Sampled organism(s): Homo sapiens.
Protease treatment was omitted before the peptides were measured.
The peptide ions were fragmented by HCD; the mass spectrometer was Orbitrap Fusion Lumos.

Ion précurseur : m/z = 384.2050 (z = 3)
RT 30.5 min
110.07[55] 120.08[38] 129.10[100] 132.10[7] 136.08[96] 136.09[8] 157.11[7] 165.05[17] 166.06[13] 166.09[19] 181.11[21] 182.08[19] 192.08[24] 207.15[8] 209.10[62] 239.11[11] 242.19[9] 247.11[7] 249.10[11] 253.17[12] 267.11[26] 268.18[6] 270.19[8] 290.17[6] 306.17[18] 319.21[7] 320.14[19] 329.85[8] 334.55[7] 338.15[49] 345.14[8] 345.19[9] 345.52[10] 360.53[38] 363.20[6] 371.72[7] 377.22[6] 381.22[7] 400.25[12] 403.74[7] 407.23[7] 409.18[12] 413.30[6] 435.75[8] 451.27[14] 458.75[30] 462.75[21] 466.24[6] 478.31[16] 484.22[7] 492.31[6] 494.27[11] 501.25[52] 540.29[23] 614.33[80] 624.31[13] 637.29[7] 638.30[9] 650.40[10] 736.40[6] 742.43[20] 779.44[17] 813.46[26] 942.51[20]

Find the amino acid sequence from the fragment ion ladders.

From precursor m/z 384.2050 and charge 3+, the neutral mass comes to 1149.593 Da.

Start at 19.018 (water plus a proton) and follow the y series from the C-terminus:
y1 182.08: +163.06 = Y
y2 345.14: +163.06 = Y
y3 501.25: +156.11 = R
y4 614.33: +113.08 = L/I
y5 742.43: +128.10 = K
y6 813.46: +71.03 = A
y7 942.51: +129.05 = E
MH+ minus the last y ion: 208.09 = a gap that could be A + H

For the b series, read from the N-terminus and start from a proton (1.007):
b2 209.10: +208.09 = a gap that could be A + H
b3 338.15: +129.05 = E
b4 409.18: +71.03 = A

These steps get as far as <gap 208.09>EAKLRYY, leaving the gaps open. Any L could be I.

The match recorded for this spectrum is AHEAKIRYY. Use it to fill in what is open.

208.09 Da is AH, whose residues add up to 208.096.
Total: 1149.593 Da calculated, 1149.593 Da from the precursor.

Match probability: 0.99
Fragment assignments:
110.07	imm H
136.08	imm Y
181.11	a2
182.08	y1
209.10	b2
239.11	HE-CO internal
249.10	HE-H2O internal
267.11	HE internal
270.19	IR internal
320.14	b3-H2O
338.15	b3
345.14	y2
360.53	y8+++
363.20	y5-NH3++
371.72	y5++
403.74	b7++
407.23	y6++
409.18	b4
462.75	y7-H2O++
466.24	HEAK internal
484.22	y3-NH3
501.25	y3
540.29	y8++
614.33	y4
742.43	y5
813.46	y6
942.51	y7